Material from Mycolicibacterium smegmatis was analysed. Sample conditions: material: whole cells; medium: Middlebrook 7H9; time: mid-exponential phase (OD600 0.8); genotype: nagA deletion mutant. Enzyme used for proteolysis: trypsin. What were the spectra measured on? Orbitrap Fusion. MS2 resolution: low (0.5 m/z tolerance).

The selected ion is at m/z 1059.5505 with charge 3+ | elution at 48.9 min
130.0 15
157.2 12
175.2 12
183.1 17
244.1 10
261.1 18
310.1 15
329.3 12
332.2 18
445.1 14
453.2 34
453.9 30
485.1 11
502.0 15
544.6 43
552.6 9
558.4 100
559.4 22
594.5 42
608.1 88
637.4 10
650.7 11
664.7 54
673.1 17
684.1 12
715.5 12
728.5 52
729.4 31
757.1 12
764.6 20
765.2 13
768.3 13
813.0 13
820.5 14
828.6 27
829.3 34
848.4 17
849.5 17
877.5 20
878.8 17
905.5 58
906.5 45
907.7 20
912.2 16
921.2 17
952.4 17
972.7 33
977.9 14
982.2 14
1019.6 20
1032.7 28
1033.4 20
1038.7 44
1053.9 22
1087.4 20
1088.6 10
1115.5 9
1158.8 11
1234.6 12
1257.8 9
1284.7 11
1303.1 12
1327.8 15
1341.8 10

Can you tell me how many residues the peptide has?
Number of residues: 30.

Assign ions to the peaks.
261.1 [y2], 332.2 [y3], 445.1 [y4], 1087.4 [y11], 544.6 [y11++], 982.2 [y19++], 768.3 [b7], 905.5 [b8], 453.2 [b8++], 1115.5 [b10], 558.4 [b10++], 608.1 [b11++], 1327.8 [b12], 664.7 [b12++], 728.5 [b13++], 828.6 [b15++], 878.8 [b16++], 952.4 [b17++], 130.0 [y1-NH3], 244.1 [y2-NH3], 502.0 [b9++ or y15-H2O+++], 637.4 [y13++ or b6-NH3], 972.7 [b28+++ or y19-H2O++], 1088.6 [y11 M+1]

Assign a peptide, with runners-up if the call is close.
RILAEANHPLVIQAETM[Oxidation]DAGADKAAELANK - 99%

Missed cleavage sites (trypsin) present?
2 missed, following R1 and K23.

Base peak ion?
m/z 558.4 is b10++: the first 10 residues (RILAEANHPL), charge 2+.

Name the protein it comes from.
Succinate--CoA ligase [ADP-forming] subunit beta (sucC, A0R3M4), residues 358 to 387.